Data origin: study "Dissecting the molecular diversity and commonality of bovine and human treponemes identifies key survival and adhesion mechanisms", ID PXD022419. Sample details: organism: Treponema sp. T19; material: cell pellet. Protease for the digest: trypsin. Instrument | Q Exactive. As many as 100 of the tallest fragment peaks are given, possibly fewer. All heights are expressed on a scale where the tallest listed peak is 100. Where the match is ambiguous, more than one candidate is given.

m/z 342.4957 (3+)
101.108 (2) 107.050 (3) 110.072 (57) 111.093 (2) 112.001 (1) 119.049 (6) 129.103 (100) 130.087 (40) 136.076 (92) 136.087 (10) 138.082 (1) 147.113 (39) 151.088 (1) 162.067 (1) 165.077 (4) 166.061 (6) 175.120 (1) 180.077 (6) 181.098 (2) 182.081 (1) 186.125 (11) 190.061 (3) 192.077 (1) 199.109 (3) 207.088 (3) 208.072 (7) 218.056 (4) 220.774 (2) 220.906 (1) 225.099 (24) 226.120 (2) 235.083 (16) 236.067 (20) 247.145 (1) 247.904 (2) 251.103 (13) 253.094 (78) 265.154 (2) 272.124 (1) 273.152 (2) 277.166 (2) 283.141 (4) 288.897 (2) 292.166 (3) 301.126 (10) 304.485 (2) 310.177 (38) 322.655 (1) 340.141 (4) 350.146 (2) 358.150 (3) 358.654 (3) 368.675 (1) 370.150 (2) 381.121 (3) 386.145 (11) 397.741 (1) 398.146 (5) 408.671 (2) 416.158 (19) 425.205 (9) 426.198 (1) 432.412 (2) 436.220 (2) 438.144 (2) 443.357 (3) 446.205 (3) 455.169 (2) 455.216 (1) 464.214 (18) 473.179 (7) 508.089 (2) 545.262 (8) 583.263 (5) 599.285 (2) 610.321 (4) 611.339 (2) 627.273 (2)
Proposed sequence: DHYGKDYK
Estimated confidence: 99%
Mods: none; Formula: C46H64N12O15; Precursor error: +3.8 ppm; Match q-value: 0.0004; Source protein: DNA-directed RNA polymerase subunit beta' (rpoC, A0AA87NRH8); Position in protein: 1181-1188; Order taken from the database: D1-H2
Ion assignments: 101.11 (imm. K), 110.07 (imm. H), 129.10 (y1-H2O), 130.09 (y1-NH3), 136.08 (imm. Y), 147.11 (y1), 186.13 (GK internal), 225.10 (a2), 235.08 (b2-H2O), 253.09 (b2), 292.17 (y2-H2O), 310.18 (y2), 358.15 (HYG internal), 358.65 (b6 2+), 398.15 (b3-H2O), 416.16 (b3), 425.21 (y3), 455.17 (b4-H2O), 464.21 (YGKD internal), 473.18 (b4), 583.26 (b5-H2O), 610.32 (y5)